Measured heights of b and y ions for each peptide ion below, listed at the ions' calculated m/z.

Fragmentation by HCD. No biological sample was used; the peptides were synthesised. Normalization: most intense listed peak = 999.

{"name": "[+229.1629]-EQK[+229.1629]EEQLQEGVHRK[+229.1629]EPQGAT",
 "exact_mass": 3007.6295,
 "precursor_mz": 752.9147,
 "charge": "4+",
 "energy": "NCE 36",
 "masses": [120.066,359.213,422.768,473.235,487.290,551.811,558.322,615.840,626.852,672.382,676.386,704.897,736.411,769.418,800.933,829.443,833.447,841.462,846.141,878.978,884.149,889.989,921.178,940.185,947.507,954.018,959.536,1018.540,1083.061],
 "heights": [121,454,212,484,726,818,91,999,182,605,121,939,605,212,666,394,212,121,212,182,272,242,91,91,121,151,212,182,91],
 "annotation": ["y1+","b1+","b3++","y5+","b4++","b5++","y8++","b6++","y9++","b7++","y10++","y11++","b8++","y12++","b9++","b10++","y13++","y18+++","b15+++","b11++","y19+++","y14++","b17+++","b18+++","b12++","y15++","y7+","y16++","y17++"]}

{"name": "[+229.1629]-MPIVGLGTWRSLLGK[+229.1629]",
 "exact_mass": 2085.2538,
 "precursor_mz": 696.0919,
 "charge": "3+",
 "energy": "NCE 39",
 "masses": [361.211,376.276,433.297,451.803,458.263,544.843,546.381,571.348,623.877,659.465,670.416,670.889,680.419,708.930,714.405,727.437,746.497,758.464,815.006,840.521,856.000,863.532,897.543,998.591],
 "heights": [999,80,260,10,30,30,140,80,30,50,70,50,20,90,10,60,100,90,30,30,10,679,20,30],
 "annotation": ["b1+","y1+","y2+","y6++","b2+","y7++","y3+","b3+","y9++","y4+","b4+","b10++","y10++","y11++","b11++","b5+","y5+","y12++","y13++","b6+","b14++","y14++","b7+","b8+"]}

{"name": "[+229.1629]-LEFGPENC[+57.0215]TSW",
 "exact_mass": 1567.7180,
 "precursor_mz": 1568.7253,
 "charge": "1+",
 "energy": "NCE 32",
 "masses": [343.254,472.297,619.365,676.387,773.440,893.346,902.482,950.367,1016.525,1097.436,1176.556,1277.603,1364.635],
 "heights": [370,999,739,829,90,180,719,210,609,100,350,290,290],
 "annotation": ["b1+","b2+","b3+","b4+","b5+","y7+","b6+","y8+","b7+","y9+","b8+","b9+","b10+"]}

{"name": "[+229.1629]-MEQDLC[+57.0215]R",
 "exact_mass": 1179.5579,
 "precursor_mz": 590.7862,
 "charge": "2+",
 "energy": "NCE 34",
 "masses": [175.119,335.150,361.211,448.234,490.253,563.261,618.312,691.319,733.339,820.362,846.423,1006.453],
 "heights": [360,50,150,949,180,30,90,120,999,100,240,100],
 "annotation": ["y1+","y2+","b1+","y3+","b2+","y4+","b3+","y5+","b4+","y6+","b5+","b6+"]}

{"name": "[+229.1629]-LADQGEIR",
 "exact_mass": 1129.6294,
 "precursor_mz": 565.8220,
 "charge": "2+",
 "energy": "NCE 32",
 "masses": [175.119,288.203,343.254,414.291,529.318,602.326,657.377,714.398,717.353,788.390,843.441,956.525],
 "heights": [350,939,240,80,999,799,100,140,70,200,929,190],
 "annotation": ["y1+","y2+","b1+","b2+","b3+","y5+","b4+","b5+","y6+","y7+","b6+","b7+"]}

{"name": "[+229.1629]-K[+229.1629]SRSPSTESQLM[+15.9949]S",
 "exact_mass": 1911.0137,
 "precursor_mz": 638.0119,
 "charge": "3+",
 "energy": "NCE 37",
 "masses": [106.050,253.085,366.169,415.784,459.300,551.343,601.867,666.388,709.904,773.933,830.475],
 "heights": [20,260,40,20,20,10,40,270,380,999,150],
 "annotation": ["y1+","y2+","y3+","b3++","b4++","b6++","b7++","b8++","b9++","b10++","b11++"]}

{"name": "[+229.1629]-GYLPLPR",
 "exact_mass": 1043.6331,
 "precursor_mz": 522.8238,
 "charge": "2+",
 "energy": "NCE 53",
 "masses": [175.119,272.172,287.192,385.256,450.255,482.309,563.339],
 "heights": [260,200,420,10,999,80,400],
 "annotation": ["y1+","y2+","b1+","y3+","b2+","y4+","b3+"]}

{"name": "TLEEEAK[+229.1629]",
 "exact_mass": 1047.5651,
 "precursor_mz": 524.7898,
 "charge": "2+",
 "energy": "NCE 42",
 "masses": [215.139,344.182,376.276,447.313,576.355,705.398,834.441],
 "heights": [519,60,999,849,390,230,170],
 "annotation": ["b2+","b3+","y1+","y2+","y3+","y4+","y5+"]}

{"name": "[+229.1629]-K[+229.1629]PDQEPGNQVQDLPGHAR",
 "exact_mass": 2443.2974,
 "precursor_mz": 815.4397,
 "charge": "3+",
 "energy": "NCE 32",
 "masses": [175.119,246.156,269.148,294.218,383.215,400.258,440.236,447.233,464.287,496.767,528.808,537.289,577.335,587.428,605.845,617.818,650.373,662.867,694.855,726.896,765.400,776.430,799.508,840.459,893.459,897.973,927.566,929.446,954.515,992.527,1056.609,1100.082,1120.586,1135.600,1210.683,1234.629,1291.650,1324.726,1388.703,1452.785,1645.804,1857.884],
 "heights": [150,50,20,140,30,999,60,10,120,20,739,539,110,330,100,20,789,300,310,569,230,260,200,110,490,569,60,70,150,280,430,30,110,90,30,40,80,50,360,20,110,50],
 "annotation": ["y1+","y2+","y5++","b1++","y3+","b3++","y4+","y8++","b4++","y9++","b5++","y5+","b6++","b1+","b7++","y11++","y6+","b8++","y13++","b9++","y7+","b10++","b3+","b11++","y8+","b12++","b4+","y17++","b13++","y9+","b5+","b16++","y10+","b17++","b7+","y11+","y12+","b8+","y13+","b9+","y15+","y17+"]}

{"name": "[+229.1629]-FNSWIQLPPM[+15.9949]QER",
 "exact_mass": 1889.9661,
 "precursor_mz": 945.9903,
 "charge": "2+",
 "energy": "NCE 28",
 "masses": [175.119,377.239,491.282,578.314,764.393,773.361,877.477,1005.536,1118.620],
 "heights": [166,333,166,166,333,999,333,500,833],
 "annotation": ["y1+","b1+","b2+","b3+","b4+","y6+","b5+","b6+","b7+"]}

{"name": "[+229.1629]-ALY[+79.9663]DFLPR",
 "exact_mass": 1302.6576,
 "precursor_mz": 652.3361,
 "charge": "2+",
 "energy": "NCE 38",
 "masses": [175.119,272.172,301.207,385.256,414.291,532.324,647.351,657.321,772.348,890.381,919.416,1003.465,1032.500],
 "heights": [270,999,270,120,140,819,30,80,669,40,310,80,200],
 "annotation": ["y1+","y2+","b1+","y3+","b2+","y4+","y5+","b3+","b4+","y6+","b5+","y7+","b6+"]}

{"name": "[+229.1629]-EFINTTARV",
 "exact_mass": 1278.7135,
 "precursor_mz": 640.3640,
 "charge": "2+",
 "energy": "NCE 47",
 "masses": [118.086,274.187,345.224,359.213,446.272,506.281,547.320,619.365,661.363,733.408,774.447,834.456,921.515,935.504],
 "heights": [20,90,90,999,60,919,40,400,40,280,30,60,40,20],
 "annotation": ["y1+","y2+","y3+","b1+","y4+","b2+","y5+","b3+","y6+","b4+","y7+","b5+","y8+","b6+"]}